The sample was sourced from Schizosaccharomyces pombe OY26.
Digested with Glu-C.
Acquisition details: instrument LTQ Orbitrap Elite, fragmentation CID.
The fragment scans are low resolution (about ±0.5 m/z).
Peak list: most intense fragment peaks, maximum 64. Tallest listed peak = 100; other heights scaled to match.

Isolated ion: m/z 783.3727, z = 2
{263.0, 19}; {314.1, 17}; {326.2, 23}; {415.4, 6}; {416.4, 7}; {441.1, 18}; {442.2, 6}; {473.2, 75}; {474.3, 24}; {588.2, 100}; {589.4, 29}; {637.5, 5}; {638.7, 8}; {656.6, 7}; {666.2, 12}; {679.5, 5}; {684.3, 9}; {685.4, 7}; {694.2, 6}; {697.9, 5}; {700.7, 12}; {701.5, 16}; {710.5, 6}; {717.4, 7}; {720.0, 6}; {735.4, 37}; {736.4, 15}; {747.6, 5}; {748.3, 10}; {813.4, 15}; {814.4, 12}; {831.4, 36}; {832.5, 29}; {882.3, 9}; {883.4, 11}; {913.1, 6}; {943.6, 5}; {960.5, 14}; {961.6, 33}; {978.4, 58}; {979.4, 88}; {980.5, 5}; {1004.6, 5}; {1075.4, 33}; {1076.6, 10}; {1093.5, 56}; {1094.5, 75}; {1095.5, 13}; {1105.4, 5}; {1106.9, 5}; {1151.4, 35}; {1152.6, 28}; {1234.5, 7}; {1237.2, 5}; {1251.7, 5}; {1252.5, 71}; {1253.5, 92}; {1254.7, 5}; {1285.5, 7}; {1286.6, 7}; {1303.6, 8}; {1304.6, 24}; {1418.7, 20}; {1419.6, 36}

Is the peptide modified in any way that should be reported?
The answer is no.

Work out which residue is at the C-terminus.
Residue: glutamate (E).

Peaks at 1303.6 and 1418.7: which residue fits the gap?
A difference of 115.1 is observed; it matches aspartate (D), residue mass 115.0.

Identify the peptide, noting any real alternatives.
TVLTGPDFFDPLDE [99%]

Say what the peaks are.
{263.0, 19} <y2>; {314.1, 17} <b3>; {326.2, 23} <unknown>; {415.4, 6} <b4>; {416.4, 7} <unknown>; {441.1, 18} <unknown>; {442.2, 6} <unknown>; {473.2, 75} <y4>; {474.3, 24} <y4 iso1>; {588.2, 100} <y5>; {589.4, 29} <y5 iso1>; {637.5, 5} <unknown>; {638.7, 8} <unknown>; {656.6, 7} <unknown>; {666.2, 12} <unknown>; {679.5, 5} <unknown>; {684.3, 9} <b7>; {685.4, 7} <unknown>; {694.2, 6} <unknown>; {697.9, 5} <unknown>; {700.7, 12} <unknown>; {701.5, 16} <unknown>; {710.5, 6} <unknown>; {717.4, 7} <unknown>; {720.0, 6} <unknown>; {735.4, 37} <y6>; {736.4, 15} <y6 iso1>; {747.6, 5} <unknown>; {748.3, 10} <unknown>; {813.4, 15} <b8-18>; {814.4, 12} <unknown>; {831.4, 36} <b8>; {832.5, 29} <unknown>; {882.3, 9} <y7>; {883.4, 11} <unknown>; {913.1, 6} <unknown>; {943.6, 5} <unknown>; {960.5, 14} <b9-18>; {961.6, 33} <unknown>; {978.4, 58} <b9>; {979.4, 88} <unknown>; {980.5, 5} <unknown>; {1004.6, 5} <unknown>; {1075.4, 33} <b10-18>; {1076.6, 10} <b10-18 iso1>; {1093.5, 56} <b10>; {1094.5, 75} <y9>; {1095.5, 13} <y9 iso1>; {1105.4, 5} <unknown>; {1106.9, 5} <unknown>; {1151.4, 35} <y10>; {1152.6, 28} <y10 iso1>; {1234.5, 7} <y11-18>; {1237.2, 5} <unknown>; {1251.7, 5} <unknown>; {1252.5, 71} <y11>; {1253.5, 92} <unknown>; {1254.7, 5} <unknown>; {1285.5, 7} <b12-18>; {1286.6, 7} <b12-18 iso1>; {1303.6, 8} <b12>; {1304.6, 24} <unknown>; {1418.7, 20} <b13>; {1419.6, 36} <unknown>

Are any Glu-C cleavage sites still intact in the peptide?
None were missed.

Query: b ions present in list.
b3, b4, b7, b8, b9, b10, b12 and b13.

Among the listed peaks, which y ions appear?
y2, y4, y5, y6, y7, y9, y10 and y11.